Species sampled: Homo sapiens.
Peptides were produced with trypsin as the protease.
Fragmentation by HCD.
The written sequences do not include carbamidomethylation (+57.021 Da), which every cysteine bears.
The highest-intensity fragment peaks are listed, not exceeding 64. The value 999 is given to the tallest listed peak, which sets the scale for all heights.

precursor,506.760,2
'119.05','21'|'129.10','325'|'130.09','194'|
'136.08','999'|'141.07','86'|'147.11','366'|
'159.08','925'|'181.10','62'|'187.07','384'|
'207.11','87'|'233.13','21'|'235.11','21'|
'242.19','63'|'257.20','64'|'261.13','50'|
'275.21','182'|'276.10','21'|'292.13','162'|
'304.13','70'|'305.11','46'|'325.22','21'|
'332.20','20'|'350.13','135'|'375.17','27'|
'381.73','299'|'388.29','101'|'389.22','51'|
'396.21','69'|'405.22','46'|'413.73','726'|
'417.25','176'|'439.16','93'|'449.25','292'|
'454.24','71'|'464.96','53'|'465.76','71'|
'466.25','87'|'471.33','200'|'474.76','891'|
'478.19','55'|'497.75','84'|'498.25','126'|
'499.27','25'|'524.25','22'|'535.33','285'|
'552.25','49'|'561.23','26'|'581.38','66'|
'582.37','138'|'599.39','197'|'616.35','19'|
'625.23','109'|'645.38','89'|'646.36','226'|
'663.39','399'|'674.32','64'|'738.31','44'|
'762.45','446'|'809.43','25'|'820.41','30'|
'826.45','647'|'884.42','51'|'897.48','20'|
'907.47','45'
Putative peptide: DAYQM(ox)LKK
P(correct): 99%
Runners-up: none
Modifications: oxidation on M5 | Bonds covered: 7 of 7 | Protein: ADP-ribosylation factor-binding protein GGA2 (GGA2, Q9UJY4) | Protein positions: 150-157
Matched peaks: y1 147.11 | y2 275.21 | y3 388.29 | y4 535.33 | y5 663.39 | y5^2 332.20 | y6 826.45 | y6^2 413.73 | y7 897.48 | y7^2 449.25 | b2 187.07 | b3 350.13 | b4 478.19 | b5 625.23 | b6 738.31 | y1-H2O 129.10 | y1-NH3 130.09 | y2-H2O 257.20 | y4-CH4SO 471.33 | y5-CH4SO 599.39 | y5-NH3 646.36 | y6-CH4SO 762.45 | y6-NH3 809.43 | y6-CH4SO^2 381.73 | y6-NH3^2 405.22 | y7-CH4SO^2 417.25 | b5-CH4SO 561.23 | b6-CH4SO 674.32 | a2 159.08 | parent-CH4SO^2 474.76 | parent-H2O^2 497.75 | parent-NH3^2 498.25 | internal AY-CO 207.11 | internal M(ox)L-CO 233.13 | internal AY 235.11 | internal LK 242.19 | internal M(ox)L 261.13 | internal QM(ox) 276.10 | internal YQ 292.13 | internal M(ox)LK 389.22 | internal YQM(ox) 439.16 | internal YQM(ox)L 552.25 | imm(Y) 136.08